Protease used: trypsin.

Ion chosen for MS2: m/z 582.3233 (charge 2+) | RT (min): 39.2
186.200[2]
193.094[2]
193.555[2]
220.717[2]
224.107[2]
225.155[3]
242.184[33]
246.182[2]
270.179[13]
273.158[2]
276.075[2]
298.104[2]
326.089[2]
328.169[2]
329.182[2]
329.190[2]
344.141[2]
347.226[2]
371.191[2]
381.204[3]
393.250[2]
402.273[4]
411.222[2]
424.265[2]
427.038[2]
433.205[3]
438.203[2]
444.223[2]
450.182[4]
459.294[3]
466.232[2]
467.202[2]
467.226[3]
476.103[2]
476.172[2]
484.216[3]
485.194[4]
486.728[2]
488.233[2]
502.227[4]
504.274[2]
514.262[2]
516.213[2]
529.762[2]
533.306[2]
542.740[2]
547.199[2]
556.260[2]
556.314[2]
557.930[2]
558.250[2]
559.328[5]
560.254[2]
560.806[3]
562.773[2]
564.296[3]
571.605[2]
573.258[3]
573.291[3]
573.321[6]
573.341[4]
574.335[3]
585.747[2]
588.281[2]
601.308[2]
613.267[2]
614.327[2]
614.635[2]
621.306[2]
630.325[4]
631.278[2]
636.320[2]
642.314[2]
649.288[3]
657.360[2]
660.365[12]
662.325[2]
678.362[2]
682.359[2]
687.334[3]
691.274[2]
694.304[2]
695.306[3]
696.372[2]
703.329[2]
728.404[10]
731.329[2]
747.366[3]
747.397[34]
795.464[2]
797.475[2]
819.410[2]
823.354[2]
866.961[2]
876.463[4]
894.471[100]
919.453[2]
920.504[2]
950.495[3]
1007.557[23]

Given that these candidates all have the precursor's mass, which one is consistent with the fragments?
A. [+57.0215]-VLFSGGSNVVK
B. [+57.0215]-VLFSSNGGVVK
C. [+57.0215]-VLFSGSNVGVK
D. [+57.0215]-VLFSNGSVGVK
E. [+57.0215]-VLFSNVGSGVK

(B)

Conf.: 85%
Fragment matches:
* 894.471 = y9
* 747.397 = y8
* 242.184 = a2
* 1007.557 = y10
* 270.179 = b2
* 660.365 = y7
* 573.321 = precursor-H2O^2
* 876.463 = y9-H2O
* 573.341 = y6
* 402.273 = y4
* 459.294 = y5
* 687.334 = b6-H2O
* 504.274 = b4
* 556.314 = y6-NH3
* 819.410 = b8
* 246.182 = y2